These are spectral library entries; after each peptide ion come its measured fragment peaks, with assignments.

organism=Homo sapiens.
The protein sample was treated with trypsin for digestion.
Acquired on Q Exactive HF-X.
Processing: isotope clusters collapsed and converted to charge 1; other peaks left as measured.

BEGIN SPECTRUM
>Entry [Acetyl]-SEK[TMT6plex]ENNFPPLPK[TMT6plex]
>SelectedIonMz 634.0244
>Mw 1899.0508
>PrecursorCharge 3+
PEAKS
101.071 : 39,
102.055 : 85 <a1+>,
110.071 : 785,
120.081 : 362 <immonium F>,
136.076 : 86,
155.093 : 55,
159.092 : 47,
173.150 : 37,
175.119 : 49,
183.149 : 116,
195.113 : 40,
211.144 : 83,
227.103 : 35,
230.170 : 611 <tag ion>,
237.168 : 52 <y2++>,
241.082 : 51 <b2-H2O+>,
248.181 : 43,
251.150 : 41,
266.125 : 74,
298.140 : 47,
308.197 : 61 <PPL internal>,
330.270 : 45,
346.115 : 33,
359.213 : 104,
363.141 : 37,
376.276 : 303 <y1+>,
381.152 : 100,
444.302 : 40,
472.297 : 191,
473.329 : 999 <y2+>,
487.308 : 42,
489.360 : 175,
543.370 : 34,
571.366 : 474,
586.413 : 85 <y3+>,
588.355 : 34 <a3+>,
604.386 : 73,
616.350 : 177 <b3+>,
642.439 : 41,
670.434 : 661,
683.466 : 269 <y4+>,
717.399 : 34 <a4+>,
745.393 : 104 <b4+>,
780.518 : 608 <y5+>,
783.518 : 303,
859.436 : 104 <b5+>,
883.509 : 82,
920.576 : 51,
937.595 : 51,
946.487 : 38,
973.480 : 292 <b6+>,
1074.729 : 56,
1092.553 : 108 <a7+>,
1110.645 : 39,
1120.547 : 90 <b7+>,
1145.767 : 134,
1163.663 : 100,
1215.739 : 211,
1274.808 : 52,
1371.862 : 669,
1486.891 : 85,
1597.921 : 35,
1614.948 : 49,
1752.007 : 39
END SPECTRUM
ID confidence: 0.99

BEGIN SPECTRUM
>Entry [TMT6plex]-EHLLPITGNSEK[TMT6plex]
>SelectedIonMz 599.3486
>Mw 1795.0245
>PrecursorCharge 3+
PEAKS
101.071 : 109,
102.055 : 193 <immonium E>,
104.053 : 72,
110.071 : 556 <immonium H>,
133.043 : 87,
136.062 : 113,
136.076 : 73,
173.150 : 76,
175.119 : 380,
183.149 : 423,
211.144 : 136,
213.587 : 324,
230.170 : 741 <tag ion>,
246.156 : 90,
359.213 : 157 <b1+>,
361.723 : 99 <b4++>,
362.225 : 101,
372.187 : 85,
376.275 : 488 <y1+>,
399.210 : 249,
403.695 : 85,
417.692 : 72,
465.313 : 131,
468.276 : 86 <a2+>,
479.310 : 241,
496.272 : 999 <b2+>,
505.318 : 166 <y2+>,
521.856 : 128,
528.252 : 205,
535.853 : 211,
544.365 : 87,
568.337 : 77,
581.361 : 159 <a3+>,
585.886 : 117,
592.350 : 266 <y3+>,
602.334 : 77,
609.355 : 201 <b3+>,
610.358 : 238,
643.398 : 73,
652.422 : 79,
659.293 : 267,
694.444 : 109 <a4+>,
722.440 : 600 <b4+>,
728.484 : 78,
756.481 : 132,
763.413 : 238 <y5+>,
774.320 : 323,
847.437 : 67 <y6-NH3+>,
864.462 : 421 <y6+>,
1047.471 : 131,
1198.762 : 572,
1364.869 : 146,
1493.911 : 193,
1579.959 : 87,
1607.954 : 516,
1650.996 : 229,
1678.993 : 339,
1780.039 : 332,
1808.035 : 760,
1825.051 : 674,
1908.100 : 126,
1936.096 : 326,
1993.114 : 255,
2122.159 : 144
END SPECTRUM
ID confidence: 0.99